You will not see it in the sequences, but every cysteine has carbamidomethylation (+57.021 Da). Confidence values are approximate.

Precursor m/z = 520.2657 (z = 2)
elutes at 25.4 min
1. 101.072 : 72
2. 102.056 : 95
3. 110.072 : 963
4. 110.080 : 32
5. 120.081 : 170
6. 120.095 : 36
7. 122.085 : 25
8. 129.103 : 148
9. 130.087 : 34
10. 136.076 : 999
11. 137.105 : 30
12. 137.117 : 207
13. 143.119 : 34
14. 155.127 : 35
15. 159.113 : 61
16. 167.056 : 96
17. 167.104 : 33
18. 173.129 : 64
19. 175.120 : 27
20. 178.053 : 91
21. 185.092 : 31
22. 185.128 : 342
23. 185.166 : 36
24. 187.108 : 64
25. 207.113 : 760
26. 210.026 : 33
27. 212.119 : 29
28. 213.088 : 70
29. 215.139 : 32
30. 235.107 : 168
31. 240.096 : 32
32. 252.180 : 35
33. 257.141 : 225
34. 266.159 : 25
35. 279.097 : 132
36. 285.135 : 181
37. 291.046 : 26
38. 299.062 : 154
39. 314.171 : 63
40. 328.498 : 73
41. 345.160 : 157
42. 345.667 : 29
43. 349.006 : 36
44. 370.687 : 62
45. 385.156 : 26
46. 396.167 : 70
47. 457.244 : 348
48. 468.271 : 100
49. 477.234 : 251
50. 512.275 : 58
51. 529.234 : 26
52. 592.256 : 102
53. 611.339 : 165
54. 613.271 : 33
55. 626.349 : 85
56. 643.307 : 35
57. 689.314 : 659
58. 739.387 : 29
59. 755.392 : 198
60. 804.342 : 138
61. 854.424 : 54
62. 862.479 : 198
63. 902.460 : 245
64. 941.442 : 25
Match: HFEQAIER(+10.01)
Est. probability: 0.99
Elemental formula: C39[13C]6H68N10[15N]4O14; Mass error: +4.5 ppm; Explained intensity: 31%; Bond coverage: 6 of 7; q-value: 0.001; Protein: Mitochondrial inner membrane m-AAA protease component AFG3L2 (AFG3L2, Q9Y4W6); Precursor neutral mass: 1038.517 Da; Residues the ladder does not order: Q4-A5
Peak identities: imm. H (110.07), y1 (185.13), y7 (902.46), a2 (257.14), y6 (755.39), b2 (285.14), imm. F (120.08), imm. E (102.06), y5 (626.35), imm. Q (101.07), b3-H2O (396.17), y2 (314.17), b5 (613.27)

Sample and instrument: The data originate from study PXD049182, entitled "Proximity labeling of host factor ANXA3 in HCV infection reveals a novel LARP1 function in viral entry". The digestion used trypsin. Fragmentation was carried out by HCD, with Q Exactive as the instrument.